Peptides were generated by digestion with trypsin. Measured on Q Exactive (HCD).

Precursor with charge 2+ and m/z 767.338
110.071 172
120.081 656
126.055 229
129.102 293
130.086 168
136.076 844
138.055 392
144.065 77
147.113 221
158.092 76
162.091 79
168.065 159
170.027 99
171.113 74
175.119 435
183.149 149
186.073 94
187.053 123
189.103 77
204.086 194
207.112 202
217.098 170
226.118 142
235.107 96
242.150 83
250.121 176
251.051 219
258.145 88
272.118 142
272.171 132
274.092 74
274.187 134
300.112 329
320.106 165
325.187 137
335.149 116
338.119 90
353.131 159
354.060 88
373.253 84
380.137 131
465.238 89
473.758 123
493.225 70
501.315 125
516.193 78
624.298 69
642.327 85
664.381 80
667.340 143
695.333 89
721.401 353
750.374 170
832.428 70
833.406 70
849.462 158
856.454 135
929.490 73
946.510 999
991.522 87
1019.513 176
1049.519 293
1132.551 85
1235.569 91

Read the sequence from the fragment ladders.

The neutral mass calculated from the precursor m/z 767.338 and charge 2+ is 1532.661 Da.

Series: y; read from: C-terminus; start: water plus a proton (19.018):
y1 175.119: +156.101 = R
y2 274.187: +99.068 = V
y3 373.253: +99.066 = V
y4 501.315: +128.062 = Q
y5 664.381: +163.066 = Y
y6 721.401: +57.020 = G
y7 849.462: +128.061 = Q
y8 946.510: +97.048 = P
y9 1049.519: +103.009 = C
Difference between MH+ and the last y ion: 484.15 = a stretch that the mass alone does not identify

b series, reading in from the N-terminus, initial value a proton (1.007):
b2 235.107: +234.100 = tentatively A + Y, or F + S, or H + P, order unknown
b3 338.119: +103.012 = C

Between the cleavages of b 338.119 and y 1049.519, by the precursor mass: 147.04 = M(+15.99)

So far the sequence reads (234.100 Da)CM[Oxidation]CPQGYQVVR, with masses in place of the unread parts.

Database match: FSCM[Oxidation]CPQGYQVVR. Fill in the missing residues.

234.100 = FS (calculated 234.100)
The peptide's calculated mass is 1532.657 Da.

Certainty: 0.99
Fragment annotation: 120.081 is imm F, 136.076 is imm Y, 158.092 is y1-NH3, 175.119 is y1, 207.112 is a2, 217.098 is b2-H2O, 226.118 is PQ internal, 235.107 is b2, 251.051 is CM[Oxidation] internal, 274.187 is y2, 320.106 is b3-H2O, 338.119 is b3, 354.060 is CM[Oxidation]C internal, 373.253 is y3, 465.238 is y8-NH3++, 473.758 is y8++, 501.315 is y4, 664.381 is y5, 721.401 is y6, 832.428 is y7-NH3, 849.462 is y7, 929.490 is y8-NH3, 946.510 is y8, 1049.519 is y9, 1132.551 is y10-CH4SO, 1235.569 is y11-CH4SO